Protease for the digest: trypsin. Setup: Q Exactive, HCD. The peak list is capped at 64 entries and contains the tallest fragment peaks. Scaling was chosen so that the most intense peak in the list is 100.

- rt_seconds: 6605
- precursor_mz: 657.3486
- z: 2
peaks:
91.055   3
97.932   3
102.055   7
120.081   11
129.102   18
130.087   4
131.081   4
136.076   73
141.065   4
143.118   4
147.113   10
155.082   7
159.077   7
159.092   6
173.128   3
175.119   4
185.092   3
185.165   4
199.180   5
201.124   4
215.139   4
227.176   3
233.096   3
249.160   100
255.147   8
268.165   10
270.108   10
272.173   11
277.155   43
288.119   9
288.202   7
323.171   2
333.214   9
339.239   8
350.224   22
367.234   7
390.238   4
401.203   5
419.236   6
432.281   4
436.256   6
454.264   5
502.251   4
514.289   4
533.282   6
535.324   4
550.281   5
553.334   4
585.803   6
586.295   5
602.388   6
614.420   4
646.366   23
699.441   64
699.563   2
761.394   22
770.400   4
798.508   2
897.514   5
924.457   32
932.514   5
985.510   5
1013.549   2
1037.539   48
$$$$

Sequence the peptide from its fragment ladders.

From precursor m/z 657.3486 and charge 2+, the neutral mass comes to 1312.683 Da.

y ions read from the C-terminal end; the starting point is water plus a proton (19.018):
y1 175.119: +156.101 = R
y2 272.173: +97.054 = P
y3 419.236: +147.063 = F
y4 533.282: +114.046 = N
y5 646.366: +113.084 = L/I
y6 761.394: +115.028 = D
y7 924.457: +163.063 = Y
y8 1037.539: +113.082 = L/I
Gap between the last y ion and the whole peptide (MH+): 276.15 = possibly L/I + Y

b fragments, read from the N-terminus, starting with one proton (1.007):
b2 277.155: +276.148 = possibly L/I + Y
b3 390.238: +113.083 = L/I

Putting the steps together: [276.148 Da]LYDLNFPR. This is not a full sequence. Each L may be isoleucine.

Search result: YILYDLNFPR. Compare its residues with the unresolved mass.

The gap of 276.148 is YI, calculated 276.147.
Its calculated mass is 1312.682 Da, and the precursor gives 1312.683.

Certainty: 0.99
Peak labels: a(2) 249.160, Imm-Y 136.076, y(8) 1037.539, b(2) 277.155, y(7) 924.457, y(5) 646.366, y(6) 761.394, y(2) 272.173, Imm-F 120.081, y(2)-17 255.147, y(4) 533.282, y(3) 419.236, internal IL-28 199.180, y(1) 175.119, b(3) 390.238, internal IL 227.176